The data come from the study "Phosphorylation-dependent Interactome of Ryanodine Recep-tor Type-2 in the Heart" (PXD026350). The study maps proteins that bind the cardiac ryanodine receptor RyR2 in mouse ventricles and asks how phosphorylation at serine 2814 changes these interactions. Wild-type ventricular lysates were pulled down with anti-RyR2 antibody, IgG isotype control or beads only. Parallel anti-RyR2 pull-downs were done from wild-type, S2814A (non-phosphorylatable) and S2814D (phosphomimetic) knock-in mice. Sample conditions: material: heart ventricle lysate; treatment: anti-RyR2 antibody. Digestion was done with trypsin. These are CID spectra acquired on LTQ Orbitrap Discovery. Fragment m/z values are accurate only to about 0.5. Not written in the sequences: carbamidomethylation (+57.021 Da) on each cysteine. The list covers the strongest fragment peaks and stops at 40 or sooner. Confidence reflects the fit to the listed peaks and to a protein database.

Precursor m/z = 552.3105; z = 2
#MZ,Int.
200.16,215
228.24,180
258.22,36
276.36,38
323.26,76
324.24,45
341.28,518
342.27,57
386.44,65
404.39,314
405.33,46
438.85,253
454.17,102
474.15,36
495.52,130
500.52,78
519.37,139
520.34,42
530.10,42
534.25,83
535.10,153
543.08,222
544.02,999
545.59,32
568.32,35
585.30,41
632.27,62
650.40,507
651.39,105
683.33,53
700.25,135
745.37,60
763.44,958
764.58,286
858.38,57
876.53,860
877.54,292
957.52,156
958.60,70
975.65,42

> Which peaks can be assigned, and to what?
a2 200.16
b2 228.24
y2-H2O 258.22
y2 276.36
b3-H2O 323.26
b3 341.28
y3 404.39
y3 M+1 405.33
y7^2 438.85
y8^2 495.52
y4 519.37
y4 M+1 520.34
b5-NH3 568.32
b5 585.30
y5-H2O 632.27
y5 650.40
y5 M+1 651.39
b6-NH3 683.33
y6-H2O 745.37
y6 763.44
y6 M+1 764.58
y7 876.53
y7 M+1 877.54
b8 957.52
b8 M+1 958.60

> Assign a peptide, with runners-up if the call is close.
NLLLMDKEK
ID confidence: 0.99
Runners-up: none

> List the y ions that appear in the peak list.
y2, y3, y4, y5, y6, y7 and y8.

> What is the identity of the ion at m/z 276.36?
The m/z 276.36 peak is y2, meaning the last 2 residues (EK), charge 1+.